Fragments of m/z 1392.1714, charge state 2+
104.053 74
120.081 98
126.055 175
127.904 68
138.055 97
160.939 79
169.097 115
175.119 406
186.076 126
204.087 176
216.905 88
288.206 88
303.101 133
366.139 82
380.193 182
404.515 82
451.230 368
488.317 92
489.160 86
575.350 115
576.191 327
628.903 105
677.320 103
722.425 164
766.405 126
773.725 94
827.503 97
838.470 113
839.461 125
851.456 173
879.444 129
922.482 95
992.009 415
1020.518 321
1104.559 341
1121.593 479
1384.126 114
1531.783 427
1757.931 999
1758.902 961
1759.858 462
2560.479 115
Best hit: [Acetyl]-MEADSPAGPGAPEPLAEGAAAEFSSLLR
Probability correct: 0.99
Modified residues: acetylation on the N-terminus
Elemental formula: C120H187N31O43S
Precursor mass error: +5.8 ppm
Matched intensity: 64%
Bond coverage: 15 of 27
Protein match: Solute carrier family 35 member F2 (SLC35F2, Q8IXU6)
Taxon: Homo sapiens
Precursor neutral mass: 2782.328 Da
Order not fixed by the main ion series: M1-E2, A3-D4, P6-A7, P9-A11, P12-E13, P14-E17, G18-A20, S25-L26
Ions assigned: 104.053 = imm. M; 120.081 = imm. F; 169.097 = int(PA); 175.119 = y1; 288.206 = y2; 303.101 = b2; 380.193 = int(PAGPG); 451.230 = int(PAGPGA); 488.317 = y4; 489.160 = b4; 575.350 = y5; 576.191 = b5; 722.425 = y6; 766.405 = y15^2; 851.456 = y7; 879.444 = y17^2; 922.482 = y8; 992.009 = y20^2; 1020.518 = y21^2; 1104.559 = y23^2; 1121.593 = y11; 1531.783 = y15; 1757.931 = y17

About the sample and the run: Biological source: Homo sapiens. Digest: trypsin. Fragmentation was carried out by HCD.